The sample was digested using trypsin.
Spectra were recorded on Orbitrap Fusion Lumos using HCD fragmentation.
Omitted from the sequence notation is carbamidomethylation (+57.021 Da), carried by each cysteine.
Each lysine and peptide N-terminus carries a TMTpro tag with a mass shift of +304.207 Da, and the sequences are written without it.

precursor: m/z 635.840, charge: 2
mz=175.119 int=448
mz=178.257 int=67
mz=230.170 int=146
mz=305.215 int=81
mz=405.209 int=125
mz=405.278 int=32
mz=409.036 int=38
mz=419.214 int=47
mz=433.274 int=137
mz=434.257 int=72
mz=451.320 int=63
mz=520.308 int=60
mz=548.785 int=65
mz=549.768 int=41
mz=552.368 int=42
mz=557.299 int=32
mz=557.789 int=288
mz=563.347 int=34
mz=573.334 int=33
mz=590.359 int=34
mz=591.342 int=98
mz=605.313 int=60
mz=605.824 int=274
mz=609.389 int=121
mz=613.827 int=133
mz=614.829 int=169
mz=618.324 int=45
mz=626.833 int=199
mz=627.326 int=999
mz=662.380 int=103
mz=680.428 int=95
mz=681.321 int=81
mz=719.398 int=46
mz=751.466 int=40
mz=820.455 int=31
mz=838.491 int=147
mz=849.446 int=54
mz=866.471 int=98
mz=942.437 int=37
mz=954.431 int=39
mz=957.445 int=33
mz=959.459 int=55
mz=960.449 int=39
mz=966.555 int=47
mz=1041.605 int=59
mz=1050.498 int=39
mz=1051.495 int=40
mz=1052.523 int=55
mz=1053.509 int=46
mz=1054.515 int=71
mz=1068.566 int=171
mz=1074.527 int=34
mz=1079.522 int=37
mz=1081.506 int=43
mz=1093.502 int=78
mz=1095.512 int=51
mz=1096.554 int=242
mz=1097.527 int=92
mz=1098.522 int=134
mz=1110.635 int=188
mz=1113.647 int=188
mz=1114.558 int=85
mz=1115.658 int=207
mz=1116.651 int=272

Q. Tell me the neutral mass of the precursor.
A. Take the m/z, subtract 1.00728, multiply what remains by 2, and you get 1269.665 Da.

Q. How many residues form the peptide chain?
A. 7 residues.

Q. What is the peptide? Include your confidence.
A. ERFETER (confidence 90%)

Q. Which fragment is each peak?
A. precursor-NH3(2+) (627.326), y1 (175.119), b6 (1096.554), precursor-H2O(2+) (626.833), a6 (1068.566), y3 (405.209), b4 (866.471), y5 (681.321), tag ion (305.215), b1 (434.257), b6(2+) (548.785), b4-NH3 (849.446), y6(2+) (419.214), b2 (590.359), b2-NH3 (573.334)
Probably mixed in: QSAAGTK (2+), giving y1 (451.320), b2 (520.308), y2 (552.368), b3 (591.342), y3 (609.389), b4 (662.380), y4 (680.428), b5 (719.398), y5 (751.466), y6 (838.491)